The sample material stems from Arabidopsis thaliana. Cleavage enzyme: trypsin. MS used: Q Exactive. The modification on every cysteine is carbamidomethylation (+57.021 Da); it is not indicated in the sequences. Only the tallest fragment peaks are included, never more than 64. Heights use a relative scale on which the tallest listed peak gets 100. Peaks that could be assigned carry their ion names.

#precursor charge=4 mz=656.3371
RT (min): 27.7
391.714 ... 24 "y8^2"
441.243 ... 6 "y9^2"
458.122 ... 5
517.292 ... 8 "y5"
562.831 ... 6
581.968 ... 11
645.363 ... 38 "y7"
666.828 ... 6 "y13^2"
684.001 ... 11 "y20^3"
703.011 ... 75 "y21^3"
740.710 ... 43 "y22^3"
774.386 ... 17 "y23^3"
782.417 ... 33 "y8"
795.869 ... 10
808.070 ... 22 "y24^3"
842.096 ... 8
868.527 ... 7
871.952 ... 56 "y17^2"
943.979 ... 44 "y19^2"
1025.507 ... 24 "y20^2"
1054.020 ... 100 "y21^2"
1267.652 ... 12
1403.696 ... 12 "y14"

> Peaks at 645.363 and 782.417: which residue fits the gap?
The spacing comes out at 137.054. That corresponds to histidine (H), residue mass 137.059.

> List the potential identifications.
VTTTIGYGSPNKANSYSVHGAALGEK
Estimated confidence: 0.99
Alternatives: none

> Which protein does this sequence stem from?
Transketolase-1, chloroplastic (TKL-1, Q8RWV0), residues 322 to 347 (not unique: other genes encoding it, 5).

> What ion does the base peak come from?
That peak, m/z 1054.020, is y21^2: the last 21 residues (GYGSPNKANSYSVHGAALGEK), charge 2+.

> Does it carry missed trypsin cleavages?
n = 1; after K12.